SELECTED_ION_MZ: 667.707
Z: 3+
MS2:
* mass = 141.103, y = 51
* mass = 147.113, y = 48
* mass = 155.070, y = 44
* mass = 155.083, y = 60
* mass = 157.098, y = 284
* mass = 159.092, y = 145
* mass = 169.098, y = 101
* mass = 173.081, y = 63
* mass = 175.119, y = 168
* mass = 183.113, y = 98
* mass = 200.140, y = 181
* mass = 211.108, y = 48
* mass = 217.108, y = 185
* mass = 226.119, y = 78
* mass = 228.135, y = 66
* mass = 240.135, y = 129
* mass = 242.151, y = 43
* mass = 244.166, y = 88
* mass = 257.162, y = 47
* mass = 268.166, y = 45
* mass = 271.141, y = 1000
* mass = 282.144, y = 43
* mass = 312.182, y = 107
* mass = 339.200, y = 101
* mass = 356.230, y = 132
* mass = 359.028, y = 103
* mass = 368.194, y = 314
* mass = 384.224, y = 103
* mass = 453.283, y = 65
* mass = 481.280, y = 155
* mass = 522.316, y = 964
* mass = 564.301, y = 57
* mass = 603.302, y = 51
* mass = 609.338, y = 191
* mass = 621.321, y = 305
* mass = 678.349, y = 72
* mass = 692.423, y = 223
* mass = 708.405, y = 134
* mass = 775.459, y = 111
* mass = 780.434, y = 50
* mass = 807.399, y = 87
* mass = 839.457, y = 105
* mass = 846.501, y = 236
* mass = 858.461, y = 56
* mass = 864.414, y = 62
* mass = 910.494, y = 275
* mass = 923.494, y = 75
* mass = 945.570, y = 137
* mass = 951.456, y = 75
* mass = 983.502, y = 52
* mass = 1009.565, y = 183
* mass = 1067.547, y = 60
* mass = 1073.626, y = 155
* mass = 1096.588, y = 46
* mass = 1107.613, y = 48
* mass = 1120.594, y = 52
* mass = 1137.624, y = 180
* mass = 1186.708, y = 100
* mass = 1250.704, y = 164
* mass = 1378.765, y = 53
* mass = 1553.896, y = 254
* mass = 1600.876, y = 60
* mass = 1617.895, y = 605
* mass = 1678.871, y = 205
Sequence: GVNLPAAQLQVAM[+15.9949]GIPLHR [confident]
Chemical formula: C88H149N27O24S
Theoretical neutral mass: 2000.0990 Da
Share of listed intensity explained: 73%
Bond coverage: 14 of 18
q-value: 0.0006
Protein match: Biotin carboxylase (SMACR_09567, A0A8S8ZG96)
Protein positions: 388-406
Species: Sordaria macrospora
Measured neutral mass: 2000.099 Da
Order not fixed by the main ion series: G1-V2, G14-I15, P16-L17
Assigned peaks: 271.14 is b_3, 522.32 is y_4, 1617.90 is y_15, 368.19 is int(PAAQ), 157.10 is b_2, 910.49 is y_8, 1553.90 is y_15-CH4SO, 846.50 is y_8-CH4SO, 692.42 is y_6, 609.34 is int(PAAQLQ), 1009.57 is y_9, 200.14 is int(NL-CO), 1137.62 is y_10, 175.12 is y_1, 1250.70 is y_11, 481.28 is b_5, 1073.63 is y_10-CH4SO, 945.57 is y_9-CH4SO, 356.23 is a_4, 240.14 is int(PAA), 775.46 is y_7-CH4SO, 312.18 is y_2, 839.46 is y_7, 384.22 is b_4, 169.10 is int(PA), 1186.71 is y_11-CH4SO, 228.14 is int(NL), 453.28 is a_5, 1600.88 is y_15-NH3, 1378.77 is y_12, 1120.59 is y_10-NH3, 141.10 is int(PA-CO), 268.17 is int(GIP), 242.15 is int(QL)

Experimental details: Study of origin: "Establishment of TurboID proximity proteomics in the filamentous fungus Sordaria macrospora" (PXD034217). Sample: Sordaria macrospora. The sample: material: mycelium; medium: Sordaria Westergaard's medium with 50 nM biotin and 40 mg/L arginine; time: 4 days growth; treatment: biotin boost 10 µM, 30 min; extract: biotin affinity purification (Strep-Tactin). Digestion enzyme: trypsin. Spectra were acquired on Q Exactive HF. Fragments with a clear isotope pattern were recalculated as singly charged ions.